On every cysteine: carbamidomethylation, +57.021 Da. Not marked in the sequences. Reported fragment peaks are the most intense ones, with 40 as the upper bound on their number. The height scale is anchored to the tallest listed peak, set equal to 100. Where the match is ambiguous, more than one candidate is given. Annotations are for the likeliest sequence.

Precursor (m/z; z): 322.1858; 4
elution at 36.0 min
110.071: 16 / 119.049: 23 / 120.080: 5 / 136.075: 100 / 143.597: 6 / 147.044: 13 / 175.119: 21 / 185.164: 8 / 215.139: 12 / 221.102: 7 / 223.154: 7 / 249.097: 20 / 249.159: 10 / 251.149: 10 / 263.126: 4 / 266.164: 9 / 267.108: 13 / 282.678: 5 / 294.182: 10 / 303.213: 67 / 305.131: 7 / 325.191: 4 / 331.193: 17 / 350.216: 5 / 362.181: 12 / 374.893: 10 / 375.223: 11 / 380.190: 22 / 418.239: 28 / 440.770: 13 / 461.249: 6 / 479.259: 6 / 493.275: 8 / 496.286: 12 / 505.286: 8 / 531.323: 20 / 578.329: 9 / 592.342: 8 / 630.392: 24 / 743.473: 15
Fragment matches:
- 110.071: imm(H)
- 136.075: imm(Y)
- 143.597: y2-NH3++
- 175.119: y1+
- 223.154: HL-CO internal
- 249.097: EH-H2O internal
- 249.159: a2+
- 251.149: HL internal
- 263.126: b4-H2O++
- 266.164: y4++
- 267.108: EH internal
- 294.182: y7+++
- 303.213: y2+
- 350.216: HLV internal
- 362.181: LEH-H2O internal
- 374.893: y9+++
- 380.190: LEH internal
- 418.239: y3+
- 440.770: y7++
- 479.259: EHLV internal
- 493.275: LEHL internal
- 496.286: y8-H2O++
- 505.286: y8++
- 531.323: y4+
- 630.392: y5+
- 743.473: y6+
Proposed peptides:
1) YLEHLVIDKR, 99%
Modified residues: none
Elemental formula: C59H96N16O16
Monoisotopic mass: 1284.7190 Da
Explained intensity: 78%
Bonds covered: 9 of 9
Protein match: Transforming growth factor-beta receptor-associated protein 1 (TGFBRAP1, Q8WUH2)
Residues whose order the peaks leave open: none

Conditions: The specimen is from Homo sapiens. Proteins were proteolysed with trypsin. The method of fragmentation was HCD.